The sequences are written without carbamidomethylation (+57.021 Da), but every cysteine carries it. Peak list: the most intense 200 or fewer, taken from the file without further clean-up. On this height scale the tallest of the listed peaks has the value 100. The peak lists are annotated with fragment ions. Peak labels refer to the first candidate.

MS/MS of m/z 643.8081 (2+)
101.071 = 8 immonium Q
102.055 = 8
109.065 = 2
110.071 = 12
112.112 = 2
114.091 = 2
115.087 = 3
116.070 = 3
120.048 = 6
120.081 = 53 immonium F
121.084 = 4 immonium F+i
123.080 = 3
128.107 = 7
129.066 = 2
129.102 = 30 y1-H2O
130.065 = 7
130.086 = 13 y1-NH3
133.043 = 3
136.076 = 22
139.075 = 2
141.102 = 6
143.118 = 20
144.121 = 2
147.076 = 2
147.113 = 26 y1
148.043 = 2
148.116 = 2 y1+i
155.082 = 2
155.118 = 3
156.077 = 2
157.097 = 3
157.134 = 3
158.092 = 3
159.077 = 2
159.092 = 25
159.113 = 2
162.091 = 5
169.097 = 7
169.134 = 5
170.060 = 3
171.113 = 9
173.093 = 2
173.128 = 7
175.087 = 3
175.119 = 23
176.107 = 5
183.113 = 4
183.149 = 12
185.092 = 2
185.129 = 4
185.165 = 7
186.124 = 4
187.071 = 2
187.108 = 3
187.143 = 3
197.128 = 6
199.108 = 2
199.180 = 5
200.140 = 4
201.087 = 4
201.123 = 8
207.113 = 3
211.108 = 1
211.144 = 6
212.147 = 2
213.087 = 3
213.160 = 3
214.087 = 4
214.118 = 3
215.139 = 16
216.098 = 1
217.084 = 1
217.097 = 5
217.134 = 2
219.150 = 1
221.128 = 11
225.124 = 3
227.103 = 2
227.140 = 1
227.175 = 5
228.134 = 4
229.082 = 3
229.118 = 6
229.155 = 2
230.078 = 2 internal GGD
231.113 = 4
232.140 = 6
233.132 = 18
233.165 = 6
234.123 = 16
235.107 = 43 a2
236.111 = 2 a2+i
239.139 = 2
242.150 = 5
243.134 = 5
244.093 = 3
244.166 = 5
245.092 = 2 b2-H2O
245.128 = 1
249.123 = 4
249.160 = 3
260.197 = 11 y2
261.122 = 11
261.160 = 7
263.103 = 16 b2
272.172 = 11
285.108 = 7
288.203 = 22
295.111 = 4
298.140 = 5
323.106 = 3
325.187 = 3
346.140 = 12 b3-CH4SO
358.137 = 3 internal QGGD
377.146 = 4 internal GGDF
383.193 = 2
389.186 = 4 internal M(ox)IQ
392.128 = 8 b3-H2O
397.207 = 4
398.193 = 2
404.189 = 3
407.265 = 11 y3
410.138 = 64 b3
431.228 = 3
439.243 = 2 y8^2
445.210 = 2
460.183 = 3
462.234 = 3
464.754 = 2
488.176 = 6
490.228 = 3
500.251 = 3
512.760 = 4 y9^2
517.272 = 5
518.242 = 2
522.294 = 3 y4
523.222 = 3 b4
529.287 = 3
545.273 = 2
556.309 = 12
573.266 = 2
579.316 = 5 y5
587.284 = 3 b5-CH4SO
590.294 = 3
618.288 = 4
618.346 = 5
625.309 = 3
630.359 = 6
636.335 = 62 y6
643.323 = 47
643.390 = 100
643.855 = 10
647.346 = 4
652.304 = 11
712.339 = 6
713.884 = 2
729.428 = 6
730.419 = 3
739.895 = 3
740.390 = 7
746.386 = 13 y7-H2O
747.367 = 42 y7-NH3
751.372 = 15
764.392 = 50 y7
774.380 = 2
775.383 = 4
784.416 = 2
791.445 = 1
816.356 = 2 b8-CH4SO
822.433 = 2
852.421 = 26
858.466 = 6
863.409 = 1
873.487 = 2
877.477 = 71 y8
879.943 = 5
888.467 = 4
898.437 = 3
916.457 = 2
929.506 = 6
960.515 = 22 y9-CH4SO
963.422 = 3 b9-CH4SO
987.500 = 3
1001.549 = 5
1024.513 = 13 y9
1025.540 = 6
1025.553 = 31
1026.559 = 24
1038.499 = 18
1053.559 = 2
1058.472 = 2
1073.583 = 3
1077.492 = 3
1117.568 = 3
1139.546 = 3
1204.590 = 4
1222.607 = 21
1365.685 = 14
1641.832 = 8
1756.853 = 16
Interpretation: DFM(ox)IQGGDFLK (very high)
Calculated monoisotopic mass: 1285.6013 Da
Backbone bonds with an ion: 9 of 10
Neutral mass: 1285.602 Da

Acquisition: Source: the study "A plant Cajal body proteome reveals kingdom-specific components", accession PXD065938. Sample origin: Nicotiana benthamiana. The sample: material: leaf nuclear fractions and isolated Cajal bodies; extract: fluorescence-activated sorted nuclei and particles, crosslink reversed; method: label-free, Orbitrap Exploris 480, top20 HCD; pooled peak list. For digestion, trypsin was used. The software merged each recognised isotope cluster into one peak at charge 1.